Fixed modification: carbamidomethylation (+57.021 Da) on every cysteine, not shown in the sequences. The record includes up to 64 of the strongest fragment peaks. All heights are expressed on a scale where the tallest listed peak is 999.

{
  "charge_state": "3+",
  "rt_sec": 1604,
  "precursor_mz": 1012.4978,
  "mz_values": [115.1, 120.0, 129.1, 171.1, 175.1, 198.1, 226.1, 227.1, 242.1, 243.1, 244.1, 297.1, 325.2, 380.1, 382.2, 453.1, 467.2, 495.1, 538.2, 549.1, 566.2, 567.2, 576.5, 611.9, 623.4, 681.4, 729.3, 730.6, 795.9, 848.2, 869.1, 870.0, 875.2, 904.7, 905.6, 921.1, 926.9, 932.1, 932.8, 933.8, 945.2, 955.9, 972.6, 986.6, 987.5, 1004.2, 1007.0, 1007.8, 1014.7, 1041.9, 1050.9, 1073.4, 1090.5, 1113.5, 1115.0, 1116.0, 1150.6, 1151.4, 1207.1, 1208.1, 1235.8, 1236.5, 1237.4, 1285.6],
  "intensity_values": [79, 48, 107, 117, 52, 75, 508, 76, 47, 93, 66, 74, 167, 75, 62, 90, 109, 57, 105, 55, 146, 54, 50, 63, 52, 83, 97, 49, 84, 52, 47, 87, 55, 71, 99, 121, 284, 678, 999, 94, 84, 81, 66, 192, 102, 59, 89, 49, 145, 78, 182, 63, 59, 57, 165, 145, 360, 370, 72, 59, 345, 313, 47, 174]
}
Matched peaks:
120.0  imm F
171.1  b2
175.1  y1
242.1  b3
467.2  b5
538.2  a6
549.1  b6-NH3
566.2  b6
567.2  b6 isotope
623.4  b7
681.4  y12++
795.9  y14++
848.2  y8
932.1  y25+++
955.9  y26+++
986.6  y17++
1050.9  y18++
1073.4  y10-NH3
1090.5  y10
1115.0  y19++
1150.6  y20++
1207.1  y21++
1235.8  y22++
1285.6  y23++
Proposed sequence: LGAPQVGLAEQYAFNDRDEISTNISNGR
Probability correct: 99%
Calculated monoisotopic mass: 3034.4744 Da
Error: -0.9 ppm
Explained intensity: 39%
Bonds covered: 14 of 27
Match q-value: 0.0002
Residues the ladder does not order: L1-G2, P4-Q5, Y12-F14, N15-D16, R17-D18, E19-I20, S21-G27

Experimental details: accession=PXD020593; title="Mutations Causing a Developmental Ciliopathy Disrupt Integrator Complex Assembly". Species in the dataset: Drosophila melanogaster and Homo sapiens. Conditions of this sample: strain: S2. Digest: trypsin. The instrument used was Orbitrap Fusion. Fragment tolerance: 0.5 m/z.